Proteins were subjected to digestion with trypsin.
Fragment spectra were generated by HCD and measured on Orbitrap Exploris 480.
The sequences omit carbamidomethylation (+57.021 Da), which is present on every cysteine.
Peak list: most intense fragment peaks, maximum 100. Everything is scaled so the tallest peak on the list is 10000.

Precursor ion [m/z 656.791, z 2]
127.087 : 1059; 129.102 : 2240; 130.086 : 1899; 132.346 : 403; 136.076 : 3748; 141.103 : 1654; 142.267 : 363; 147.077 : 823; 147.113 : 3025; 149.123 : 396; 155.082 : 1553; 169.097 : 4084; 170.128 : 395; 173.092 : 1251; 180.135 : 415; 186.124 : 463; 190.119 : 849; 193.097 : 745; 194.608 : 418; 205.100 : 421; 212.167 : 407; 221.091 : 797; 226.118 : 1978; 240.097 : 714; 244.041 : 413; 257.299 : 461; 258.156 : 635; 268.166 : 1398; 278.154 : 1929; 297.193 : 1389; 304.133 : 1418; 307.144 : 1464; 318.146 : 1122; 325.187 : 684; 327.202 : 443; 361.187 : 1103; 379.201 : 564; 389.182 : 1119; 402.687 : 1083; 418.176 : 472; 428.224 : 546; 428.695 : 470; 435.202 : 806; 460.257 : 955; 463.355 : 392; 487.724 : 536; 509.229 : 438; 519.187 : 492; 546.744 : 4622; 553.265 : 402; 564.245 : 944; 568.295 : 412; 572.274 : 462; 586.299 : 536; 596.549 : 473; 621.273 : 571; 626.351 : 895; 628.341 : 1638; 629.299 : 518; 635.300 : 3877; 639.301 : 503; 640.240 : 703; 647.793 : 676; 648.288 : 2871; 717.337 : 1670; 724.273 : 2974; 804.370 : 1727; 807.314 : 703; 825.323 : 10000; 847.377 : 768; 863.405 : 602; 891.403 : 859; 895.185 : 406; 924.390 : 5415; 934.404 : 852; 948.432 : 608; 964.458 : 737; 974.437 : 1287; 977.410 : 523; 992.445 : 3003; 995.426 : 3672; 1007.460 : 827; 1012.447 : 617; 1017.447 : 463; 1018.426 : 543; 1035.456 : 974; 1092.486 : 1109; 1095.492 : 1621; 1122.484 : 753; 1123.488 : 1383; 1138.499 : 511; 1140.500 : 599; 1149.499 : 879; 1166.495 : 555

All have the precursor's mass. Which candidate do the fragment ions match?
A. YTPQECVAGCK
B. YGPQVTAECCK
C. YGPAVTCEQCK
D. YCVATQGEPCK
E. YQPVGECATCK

YGPAVTCEQCK, labeled C.

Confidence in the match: 0.90
Ion assignments: {"y(1)-H2O": 129.10, "y(1)-NH3": 130.09, "Imm-Y": 136.08, "y(1)": 147.11, "a(2)": 193.10, "b(2)": 221.09, "internal GPA": 226.12, "internal PAV": 268.17, "y(2)": 307.14, "b(3)": 318.15, "internal GPAV": 325.19, "a(4)": 361.19, "b(4)": 389.18, "y(3)-NH3": 418.18, "y(3)": 435.20, "internal TCEQ": 519.19, "y(9)++": 546.74, "y(4)": 564.25, "y(5)": 724.27, "y(6)-H2O": 807.31, "y(6)": 825.32, "y(7)": 924.39, "y(8)-H2O": 977.41, "y(8)": 995.43, "y(9)": 1092.49, "y(10)": 1149.50}